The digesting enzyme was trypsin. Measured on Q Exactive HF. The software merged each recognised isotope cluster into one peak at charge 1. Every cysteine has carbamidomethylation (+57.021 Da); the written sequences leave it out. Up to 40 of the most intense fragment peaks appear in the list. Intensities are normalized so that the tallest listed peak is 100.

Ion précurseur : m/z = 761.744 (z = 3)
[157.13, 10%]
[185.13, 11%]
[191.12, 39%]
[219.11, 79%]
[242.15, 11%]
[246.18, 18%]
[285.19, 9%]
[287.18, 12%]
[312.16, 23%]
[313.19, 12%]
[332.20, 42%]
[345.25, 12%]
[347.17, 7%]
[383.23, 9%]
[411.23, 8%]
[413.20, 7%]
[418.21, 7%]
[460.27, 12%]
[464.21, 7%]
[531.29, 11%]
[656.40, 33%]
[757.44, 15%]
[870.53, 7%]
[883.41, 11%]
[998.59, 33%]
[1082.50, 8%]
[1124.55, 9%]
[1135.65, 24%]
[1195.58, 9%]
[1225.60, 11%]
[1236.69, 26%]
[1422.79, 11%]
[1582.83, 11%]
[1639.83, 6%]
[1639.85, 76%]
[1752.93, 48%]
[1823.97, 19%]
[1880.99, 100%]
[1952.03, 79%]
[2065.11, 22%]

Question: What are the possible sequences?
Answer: {"FALAGAIGCSVTHGALTPVDVVK": "99%"}

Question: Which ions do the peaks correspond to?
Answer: [(157.13, "internal-AL-CO"), (185.13, "internal-AL"), (191.12, "a2"), (219.11, "b2"), (242.15, "internal-LAG"), (246.18, "y2"), (312.16, "internal-PVD"), (313.19, "internal-ALAG"), (332.20, "b3"), (345.25, "y3"), (383.23, "internal-ALTP"), (411.23, "internal-PVDV"), (413.20, "internal-TPVD"), (460.27, "y4"), (531.29, "b6"), (656.40, "y6"), (757.44, "y7"), (870.53, "y8"), (998.59, "y10"), (1135.65, "y11"), (1236.69, "y12"), (1422.79, "y14"), (1582.83, "y15"), (1639.85, "y16"), (1752.93, "y17"), (1880.99, "y19"), (1952.03, "y20"), (2065.11, "y21")]

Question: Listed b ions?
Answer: b2, b3 and b6.

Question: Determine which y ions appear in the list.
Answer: y2, y3, y4, y6, y7, y8, y10, y11, y12, y14, y15, y16, y17, y19, y20 and y21.

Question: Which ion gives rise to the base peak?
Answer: m/z 1880.99 represents y19, namely the last 19 residues (GAIGCSVTHGALTPVDVVK), charge 1+.